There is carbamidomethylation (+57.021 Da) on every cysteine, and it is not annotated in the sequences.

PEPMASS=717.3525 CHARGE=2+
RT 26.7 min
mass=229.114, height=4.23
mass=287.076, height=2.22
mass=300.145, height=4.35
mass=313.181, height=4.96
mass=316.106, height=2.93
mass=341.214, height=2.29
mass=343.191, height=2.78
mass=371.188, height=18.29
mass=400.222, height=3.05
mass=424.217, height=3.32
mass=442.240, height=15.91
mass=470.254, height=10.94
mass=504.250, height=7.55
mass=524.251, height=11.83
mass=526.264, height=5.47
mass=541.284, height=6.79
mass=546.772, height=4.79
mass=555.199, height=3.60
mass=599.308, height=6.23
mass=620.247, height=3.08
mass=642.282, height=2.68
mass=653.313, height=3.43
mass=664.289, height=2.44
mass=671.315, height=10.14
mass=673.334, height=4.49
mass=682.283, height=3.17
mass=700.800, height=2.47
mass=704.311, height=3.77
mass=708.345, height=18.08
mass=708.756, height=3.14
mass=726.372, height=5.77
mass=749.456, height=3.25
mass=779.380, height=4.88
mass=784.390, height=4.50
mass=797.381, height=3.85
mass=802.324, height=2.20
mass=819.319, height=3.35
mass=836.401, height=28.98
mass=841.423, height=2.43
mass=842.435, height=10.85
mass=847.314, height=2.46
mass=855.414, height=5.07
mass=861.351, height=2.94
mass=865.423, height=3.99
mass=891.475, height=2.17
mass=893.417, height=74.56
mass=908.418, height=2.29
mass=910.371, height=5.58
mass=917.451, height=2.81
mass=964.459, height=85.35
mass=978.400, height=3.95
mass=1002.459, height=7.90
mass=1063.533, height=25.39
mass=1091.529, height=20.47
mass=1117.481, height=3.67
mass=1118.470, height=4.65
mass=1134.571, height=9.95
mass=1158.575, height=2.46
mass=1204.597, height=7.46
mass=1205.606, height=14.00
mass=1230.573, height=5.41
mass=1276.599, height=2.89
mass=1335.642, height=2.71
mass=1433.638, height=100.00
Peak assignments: y10 (964.459), y9 (893.417), y8 (836.401), y11 (1063.533), b4 (371.188), y6 (708.345), y13 (1205.606), b5 (470.254), y12 (1134.571), y4 (504.250), b9 (726.372), y7 (779.380), b2 (229.114)
Best match: VEAAVAGGAGFGWNK, 0.99
Modified residues: none; Molecular formula: C65H96N18O19; Error: -13.6 ppm; Cleavages seen: 9 of 14; Source protein: NAD-dependent epimerase/dehydratase domain-containing protein (PDIGIT_LOCUS15509, A0A9W4XS65); Position in protein: 302-316; Protein's organism: Periconia digitata; Neutral mass: 1432.690 Da

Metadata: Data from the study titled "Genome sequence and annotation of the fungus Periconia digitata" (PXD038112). Origin (species): Periconia digitata. Sample details: strain: Y3 (CNCM I-4278); material: mycelium. Peptides were produced with trypsin as the protease. Measured on timsTOF Pro.